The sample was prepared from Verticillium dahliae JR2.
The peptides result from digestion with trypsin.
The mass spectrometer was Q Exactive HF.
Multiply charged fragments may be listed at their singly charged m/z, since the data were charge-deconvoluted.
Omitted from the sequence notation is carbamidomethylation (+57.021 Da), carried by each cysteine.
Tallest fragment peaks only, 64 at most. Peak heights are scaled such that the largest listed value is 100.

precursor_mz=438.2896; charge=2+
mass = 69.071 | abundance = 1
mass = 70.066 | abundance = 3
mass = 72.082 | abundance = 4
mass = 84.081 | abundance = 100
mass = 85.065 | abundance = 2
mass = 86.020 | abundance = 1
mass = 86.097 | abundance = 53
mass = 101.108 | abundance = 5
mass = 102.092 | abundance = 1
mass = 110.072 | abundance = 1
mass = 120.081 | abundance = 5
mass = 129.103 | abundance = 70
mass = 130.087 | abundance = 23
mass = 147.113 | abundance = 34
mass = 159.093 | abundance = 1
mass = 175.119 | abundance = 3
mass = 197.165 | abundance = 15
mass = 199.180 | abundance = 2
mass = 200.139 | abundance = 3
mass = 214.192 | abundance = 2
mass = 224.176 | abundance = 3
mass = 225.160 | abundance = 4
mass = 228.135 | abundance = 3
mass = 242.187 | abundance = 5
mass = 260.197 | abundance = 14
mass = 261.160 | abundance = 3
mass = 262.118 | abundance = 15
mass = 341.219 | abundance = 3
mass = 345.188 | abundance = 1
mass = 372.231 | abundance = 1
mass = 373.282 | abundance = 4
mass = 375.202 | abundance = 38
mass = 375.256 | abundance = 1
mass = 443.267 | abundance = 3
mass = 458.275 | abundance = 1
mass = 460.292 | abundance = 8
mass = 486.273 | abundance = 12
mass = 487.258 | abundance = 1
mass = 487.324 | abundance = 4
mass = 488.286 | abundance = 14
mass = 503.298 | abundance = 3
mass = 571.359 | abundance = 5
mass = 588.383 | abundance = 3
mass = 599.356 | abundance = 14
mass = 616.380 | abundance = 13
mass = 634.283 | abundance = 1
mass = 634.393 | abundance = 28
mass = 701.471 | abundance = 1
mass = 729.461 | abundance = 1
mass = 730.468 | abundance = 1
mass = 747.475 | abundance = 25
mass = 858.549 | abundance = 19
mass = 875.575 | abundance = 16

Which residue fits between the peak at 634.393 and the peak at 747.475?
Here the gap is 113.082, a match for leucine or isoleucine (L/I) with its residue mass of 113.084.

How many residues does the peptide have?
7 residues in total.

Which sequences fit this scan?
  KLFNLIK (confidence 99%)

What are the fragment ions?
147.113 is y1; 260.197 is y2; 373.282 is y3; 487.324 is y4; 634.393 is y5; 747.475 is y6; 242.187 is b2; 503.298 is b4; 616.380 is b5; 729.461 is b6; 129.103 is y1-H2O; 130.087 is y1-NH3; 224.176 is b2-H2O; 225.160 is b2-NH3; 372.231 is b3-NH3; 486.273 is b4-NH3; 599.356 is b5-NH3; 101.108 is a1; 214.192 is a2; 588.383 is a5; 701.471 is a6; 875.575 is parent; 200.139 is int NL-CO; 228.135 is int NL; 261.160 is int LF; 262.118 is int FN; 341.219 is int NLI; 375.202 is int LFN; 488.286 is int LFNL; 84.081 is K-NH3 immonium; 86.097 is L/I immonium; 120.081 is F immonium

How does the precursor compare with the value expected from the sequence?
The calculated m/z equals 438.2893; accordingly, the error equals +0.7 ppm.

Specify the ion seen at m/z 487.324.
The peak at m/z 487.324 belongs to y4, i.e. the last 4 residues (NLIK), charge 1+.

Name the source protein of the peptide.
methylisocitrate lyase (VDGE_02768, A0A444RWD2), residues 155 to 161 (shared; other genes: 1).

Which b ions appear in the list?
b2, b4, b5 and b6.